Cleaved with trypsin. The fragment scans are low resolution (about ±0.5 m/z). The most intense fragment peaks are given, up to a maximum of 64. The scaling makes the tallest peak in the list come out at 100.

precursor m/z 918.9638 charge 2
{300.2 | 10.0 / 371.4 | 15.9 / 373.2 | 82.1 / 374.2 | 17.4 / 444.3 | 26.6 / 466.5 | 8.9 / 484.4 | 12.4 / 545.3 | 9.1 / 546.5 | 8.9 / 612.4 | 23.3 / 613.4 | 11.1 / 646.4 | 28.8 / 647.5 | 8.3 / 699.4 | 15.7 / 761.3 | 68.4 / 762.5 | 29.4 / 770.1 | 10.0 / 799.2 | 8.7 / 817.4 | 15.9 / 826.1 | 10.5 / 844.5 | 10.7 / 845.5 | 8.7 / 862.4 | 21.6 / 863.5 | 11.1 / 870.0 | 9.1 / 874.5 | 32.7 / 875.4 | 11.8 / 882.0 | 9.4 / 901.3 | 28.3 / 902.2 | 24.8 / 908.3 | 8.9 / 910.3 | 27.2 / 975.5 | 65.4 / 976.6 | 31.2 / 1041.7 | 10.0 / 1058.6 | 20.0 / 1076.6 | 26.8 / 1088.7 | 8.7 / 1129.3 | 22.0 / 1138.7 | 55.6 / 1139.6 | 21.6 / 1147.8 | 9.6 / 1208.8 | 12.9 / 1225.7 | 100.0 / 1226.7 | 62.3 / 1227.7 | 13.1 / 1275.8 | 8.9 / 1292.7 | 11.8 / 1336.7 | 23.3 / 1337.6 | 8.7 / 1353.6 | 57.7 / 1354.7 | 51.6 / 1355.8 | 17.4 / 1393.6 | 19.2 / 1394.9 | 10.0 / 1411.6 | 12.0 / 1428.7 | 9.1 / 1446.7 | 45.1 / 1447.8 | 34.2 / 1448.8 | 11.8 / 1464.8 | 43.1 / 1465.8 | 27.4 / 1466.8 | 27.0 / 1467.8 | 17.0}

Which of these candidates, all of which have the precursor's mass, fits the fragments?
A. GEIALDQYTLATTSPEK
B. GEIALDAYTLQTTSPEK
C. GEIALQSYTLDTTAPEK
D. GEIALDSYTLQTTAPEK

Choose C, GEIALQSYTLDTTAPEK. b and y ions with a match: 8 for A, 8 for B, 22 for C and 13 for D.

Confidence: almost certain
Peak assignments:
| m/z | ion |
|---|---|
| 300.2 | b3 |
| 371.4 | b4 |
| 373.2 | y3 |
| 374.2 | y3 isotope |
| 444.3 | y4 |
| 484.4 | b5 |
| 545.3 | y5 |
| 612.4 | b6 |
| 646.4 | y6 |
| 647.5 | y6 isotope |
| 699.4 | b7 |
| 761.3 | y7 |
| 762.5 | y7 isotope |
| 826.1 | y15^2 |
| 844.5 | b8-18 |
| 862.4 | b8 |
| 863.5 | b8 isotope |
| 874.5 | y8 |
| 875.4 | y8 isotope |
| 910.3 | precursor-18^2 |
| 975.5 | y9 |
| 976.6 | y9 isotope |
| 1058.6 | b10-18 |
| 1076.6 | b10 |
| 1138.7 | y10 |
| 1139.6 | y10 isotope |
| 1225.7 | y11 |
| 1226.7 | y11 isotope |
| 1292.7 | b12 |
| 1336.7 | y12-17 |
| 1337.6 | y12-17 isotope |
| 1353.6 | y12 |
| 1354.7 | y12 isotope |
| 1393.6 | b13 |
| 1446.7 | b14-18 |
| 1447.8 | b14-18 isotope |
| 1464.8 | b14 |
| 1465.8 | b14 isotope |
| 1466.8 | y13 |
| 1467.8 | y13 isotope |